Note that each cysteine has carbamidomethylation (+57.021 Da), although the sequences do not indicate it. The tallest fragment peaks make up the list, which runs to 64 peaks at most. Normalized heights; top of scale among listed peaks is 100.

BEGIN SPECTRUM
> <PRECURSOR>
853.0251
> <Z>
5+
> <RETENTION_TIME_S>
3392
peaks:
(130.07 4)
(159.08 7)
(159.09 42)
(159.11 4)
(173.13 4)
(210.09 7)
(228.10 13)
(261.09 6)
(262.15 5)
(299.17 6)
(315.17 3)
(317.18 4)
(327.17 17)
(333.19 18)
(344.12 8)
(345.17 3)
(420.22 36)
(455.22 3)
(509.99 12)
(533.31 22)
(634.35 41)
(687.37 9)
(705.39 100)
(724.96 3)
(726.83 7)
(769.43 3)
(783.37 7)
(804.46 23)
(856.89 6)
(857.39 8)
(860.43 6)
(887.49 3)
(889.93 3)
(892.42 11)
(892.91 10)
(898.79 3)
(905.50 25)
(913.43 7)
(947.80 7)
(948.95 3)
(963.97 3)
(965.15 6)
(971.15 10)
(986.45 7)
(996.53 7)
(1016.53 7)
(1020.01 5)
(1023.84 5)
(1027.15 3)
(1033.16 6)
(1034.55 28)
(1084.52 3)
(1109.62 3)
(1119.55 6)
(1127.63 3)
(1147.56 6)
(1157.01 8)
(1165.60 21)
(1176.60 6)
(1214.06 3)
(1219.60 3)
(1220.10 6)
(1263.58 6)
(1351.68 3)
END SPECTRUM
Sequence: GTSVQSIELVLPPHANHHGNTFGGQIM(+15.99)AWMETVATISASR
Reliability: very likely
Mods: oxidation on M27
Chemical formula: C185H290N54O58S2
Calculated mass: 4260.0844 Da
Precursor error: +1.1 ppm
Share of listed intensity explained: 71%
Bonds covered: 15 of 39
From protein: Acetyl-coenzyme A thioesterase (ACOT12, Q8WYK0)
Position in protein: 180-219
Taxon: Homo sapiens
Stretches of unproven order: G1-T2, S3-V4, Q5-L11, P12-Q25, I26-A28, S39-R40
Peak identities:
| m/z | ion |
|---|---|
| 159.08 | b2 |
| 159.09 | immonium W |
| 228.10 | b3-H2O |
| 261.09 | ME internal |
| 262.15 | y2 |
| 299.17 | GQI internal |
| 315.17 | SVQ internal |
| 317.18 | a4 |
| 327.17 | b4-H2O |
| 333.19 | y3 |
| 345.17 | b4 |
| 420.22 | y4 |
| 455.22 | b5-H2O |
| 533.31 | y5 |
| 634.35 | y6 |
| 687.37 | y7-H2O |
| 705.39 | y7 |
| 804.46 | y8 |
| 860.43 | b25 3+ |
| 887.49 | y9-H2O |
| 905.50 | y9 |
| 996.53 | b10-H2O |
| 1016.53 | y10-H2O |
| 1034.55 | y10 |
| 1109.62 | b11-H2O |
| 1119.55 | b31 3+ |
| 1127.63 | b11 |
| 1147.56 | y11-H2O |
| 1165.60 | y11 |
| 1351.68 | y12 |

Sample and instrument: Organism(s): Homo sapiens. The peptides come from proteins digested with trypsin. For these spectra the fragmentation method was HCD.